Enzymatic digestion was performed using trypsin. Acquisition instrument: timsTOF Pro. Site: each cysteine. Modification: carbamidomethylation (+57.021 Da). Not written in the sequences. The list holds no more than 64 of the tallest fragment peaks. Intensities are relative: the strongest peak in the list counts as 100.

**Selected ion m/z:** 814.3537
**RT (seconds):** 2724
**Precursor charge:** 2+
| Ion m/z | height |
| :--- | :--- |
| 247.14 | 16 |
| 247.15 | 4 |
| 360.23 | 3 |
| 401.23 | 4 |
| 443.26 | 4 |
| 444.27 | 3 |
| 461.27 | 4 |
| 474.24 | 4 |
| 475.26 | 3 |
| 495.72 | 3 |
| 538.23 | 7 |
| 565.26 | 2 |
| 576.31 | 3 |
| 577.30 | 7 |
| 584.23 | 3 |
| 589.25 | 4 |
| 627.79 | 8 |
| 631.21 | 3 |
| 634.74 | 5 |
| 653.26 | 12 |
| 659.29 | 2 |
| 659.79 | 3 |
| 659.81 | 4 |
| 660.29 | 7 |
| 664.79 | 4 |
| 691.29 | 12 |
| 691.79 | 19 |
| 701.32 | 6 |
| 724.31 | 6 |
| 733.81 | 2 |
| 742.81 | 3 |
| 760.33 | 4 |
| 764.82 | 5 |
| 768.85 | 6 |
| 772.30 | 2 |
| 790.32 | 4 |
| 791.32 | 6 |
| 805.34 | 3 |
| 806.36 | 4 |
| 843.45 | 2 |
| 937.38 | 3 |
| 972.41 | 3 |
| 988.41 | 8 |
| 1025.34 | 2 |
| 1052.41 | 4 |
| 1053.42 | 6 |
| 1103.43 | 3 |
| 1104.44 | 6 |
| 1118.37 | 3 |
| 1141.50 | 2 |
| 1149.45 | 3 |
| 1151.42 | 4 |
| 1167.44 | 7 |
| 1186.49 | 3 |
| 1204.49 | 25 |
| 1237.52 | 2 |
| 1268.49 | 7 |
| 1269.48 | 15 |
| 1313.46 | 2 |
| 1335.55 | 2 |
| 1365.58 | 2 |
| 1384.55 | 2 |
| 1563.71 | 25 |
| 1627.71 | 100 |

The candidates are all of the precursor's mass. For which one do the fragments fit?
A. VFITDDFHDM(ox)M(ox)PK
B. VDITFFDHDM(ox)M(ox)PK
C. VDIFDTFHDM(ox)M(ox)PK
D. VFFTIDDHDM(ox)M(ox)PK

VFITDDFHDM(ox)M(ox)PK (A). Number of matched b and y ions: 16 for A, 8 for B, 8 for C and 8 for D.

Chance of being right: 99%
Fragment annotation: 538.23 is y4, 653.26 is y5, 790.32 is y6, 937.38 is y7, 1052.41 is y8, 1167.44 is y9, 584.23 is y9(2+), 1268.49 is y10, 634.74 is y10(2+), 691.29 is y11(2+), 764.82 is y12(2+), 247.14 is b2, 360.23 is b3, 576.31 is b5, 1237.52 is b10, 1384.55 is b11, 474.24 is y4-CH4SO, 772.30 is y6-H2O, 988.41 is y8-CH4SO, 1204.49 is y10-CH4SO, 659.29 is y11-CH4SO(2+), 443.26 is b4-H2O, 805.34 is parent-H2O(2+), 1627.71 is parent, 691.79 is y11(2+) isotope